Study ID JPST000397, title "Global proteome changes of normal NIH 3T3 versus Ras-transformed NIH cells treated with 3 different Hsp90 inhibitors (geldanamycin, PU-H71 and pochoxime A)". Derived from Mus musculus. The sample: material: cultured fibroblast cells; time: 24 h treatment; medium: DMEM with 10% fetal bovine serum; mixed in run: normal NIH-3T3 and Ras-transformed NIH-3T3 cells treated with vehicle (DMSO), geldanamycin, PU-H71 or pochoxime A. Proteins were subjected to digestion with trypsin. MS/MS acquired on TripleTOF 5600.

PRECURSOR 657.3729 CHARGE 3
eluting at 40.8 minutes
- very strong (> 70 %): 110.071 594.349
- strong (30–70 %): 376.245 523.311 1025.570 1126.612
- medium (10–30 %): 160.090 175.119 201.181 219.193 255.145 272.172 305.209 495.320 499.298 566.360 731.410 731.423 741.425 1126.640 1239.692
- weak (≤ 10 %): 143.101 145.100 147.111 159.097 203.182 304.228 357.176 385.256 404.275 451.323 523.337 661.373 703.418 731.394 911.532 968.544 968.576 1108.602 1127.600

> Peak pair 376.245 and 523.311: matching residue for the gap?
The two peaks differ by 147.066; this matches phenylalanine (F), residue mass 147.068.

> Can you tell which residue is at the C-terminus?
Residue: arginine (R).

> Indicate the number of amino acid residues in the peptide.
16 amino acid residues.

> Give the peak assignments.
- 110.071: H immonium
- 175.119: y1
- 255.145: y2-17
- 272.172: y2
- 305.209: tag ion
- 357.176: internal LEN
- 376.245: b1
- 385.256: y3
- 495.320: a2
- 499.298: y4
- 523.311: b2
- 566.360: a3
- 594.349: b3
- 703.418: a4
- 731.410: b4
- 741.425: y6
- 911.532: y8
- 968.544: y9
- 1025.570: y10
- 1108.602: y11-18
- 1126.612: y11
- 1239.692: y12

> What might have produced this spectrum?
(+304.21)-AFAHITGGGLLENIPR
Confidence in the match: 0.99

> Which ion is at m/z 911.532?
At m/z 911.532 the ion is y8, which denotes the last 8 residues (GLLENIPR), charge 1+.

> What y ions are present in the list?
y1, y2, y3, y4, y6, y8, y9, y10, y11 and y12.

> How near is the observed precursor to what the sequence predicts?
A theoretical m/z of 657.3757 puts the error at -4.2 ppm.